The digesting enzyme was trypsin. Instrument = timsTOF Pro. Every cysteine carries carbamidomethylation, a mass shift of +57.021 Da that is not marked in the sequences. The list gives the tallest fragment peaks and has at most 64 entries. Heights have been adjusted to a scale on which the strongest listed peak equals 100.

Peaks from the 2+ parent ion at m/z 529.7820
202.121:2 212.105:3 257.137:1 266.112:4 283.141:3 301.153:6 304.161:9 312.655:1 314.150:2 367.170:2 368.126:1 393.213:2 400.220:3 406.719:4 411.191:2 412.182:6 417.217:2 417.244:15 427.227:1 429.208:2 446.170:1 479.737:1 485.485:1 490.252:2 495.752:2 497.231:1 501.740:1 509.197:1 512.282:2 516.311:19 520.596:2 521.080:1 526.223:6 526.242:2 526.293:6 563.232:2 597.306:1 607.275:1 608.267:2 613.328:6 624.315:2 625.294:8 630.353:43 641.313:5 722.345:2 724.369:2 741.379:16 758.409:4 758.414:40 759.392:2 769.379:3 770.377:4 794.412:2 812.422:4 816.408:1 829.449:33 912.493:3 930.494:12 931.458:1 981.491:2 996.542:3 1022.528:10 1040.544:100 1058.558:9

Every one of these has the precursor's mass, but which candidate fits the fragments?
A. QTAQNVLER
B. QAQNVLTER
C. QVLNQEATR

Answer: A
Count of matched b and y ions: 9 for A, 2 for B and 1 for C.

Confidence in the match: near certain, 99%
Peaks accounted for: 202.121 is a2, 212.105 is b2-H2O, 283.141 is b3-H2O, 301.153 is b3, 304.161 is y2, 400.220 is y3-NH3, 406.719 is y7-NH3++, 412.182 is b4-NH3, 417.244 is y3, 429.208 is b4, 516.311 is y4, 526.223 is b5-NH3, 613.328 is y5-NH3, 624.315 is b6-H2O, 625.294 is b6-NH3, 630.353 is y5, 741.379 is y6-NH3, 758.414 is y6, 812.422 is y7-NH3, 829.449 is y7, 912.493 is y8-H2O, 930.494 is y8, 1058.558 is precursor